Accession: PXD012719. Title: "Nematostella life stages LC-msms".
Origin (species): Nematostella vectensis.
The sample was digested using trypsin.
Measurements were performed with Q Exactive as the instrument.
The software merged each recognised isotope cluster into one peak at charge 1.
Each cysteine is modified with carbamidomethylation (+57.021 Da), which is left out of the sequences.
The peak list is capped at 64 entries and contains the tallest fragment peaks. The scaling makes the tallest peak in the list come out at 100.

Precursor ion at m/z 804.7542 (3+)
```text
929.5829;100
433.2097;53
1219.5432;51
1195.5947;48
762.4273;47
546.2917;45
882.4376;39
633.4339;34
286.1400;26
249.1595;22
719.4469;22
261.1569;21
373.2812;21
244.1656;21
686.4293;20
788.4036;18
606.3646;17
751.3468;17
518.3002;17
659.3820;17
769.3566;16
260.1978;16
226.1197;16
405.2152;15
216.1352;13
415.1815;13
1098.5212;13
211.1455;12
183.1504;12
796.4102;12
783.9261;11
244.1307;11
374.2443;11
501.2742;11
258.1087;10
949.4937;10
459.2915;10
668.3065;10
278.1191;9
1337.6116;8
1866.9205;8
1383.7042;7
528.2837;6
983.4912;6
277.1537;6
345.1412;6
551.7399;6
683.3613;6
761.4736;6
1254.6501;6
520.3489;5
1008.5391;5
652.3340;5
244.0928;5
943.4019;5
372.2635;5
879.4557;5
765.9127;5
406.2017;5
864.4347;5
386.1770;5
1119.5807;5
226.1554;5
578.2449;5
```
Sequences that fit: {"KNYDFTITDQEQPLLFSKPK": 0.99}
Molecular formula: C111H170N26O34
Theoretical neutral mass: 2411.2373 Da
Mass error: +1.4 ppm
Bond coverage: 12 of 19
Peaks accounted for:
ion	m/z
y(8)	929.5829
b(7)-NH3++	433.2097
b(7)	882.4376
y(6)	719.4469
y(2)	244.1656
internal PLLFSK	686.4293
y(5)	606.3646
b(6)-H2O	751.3468
b(6)	769.3566
b(2)-NH3	226.1197
b(9)	1098.5212
internal LLF	374.2443
y(4)	459.2915
b(5)	668.3065
b(11)-H2O	1337.6116
b(8)	983.4912
internal TDQ	345.1412
y(3)	372.2635
y(13)++	765.9127
b(3)	406.2017
b(7)-H2O	864.4347
y(2)-H2O	226.1554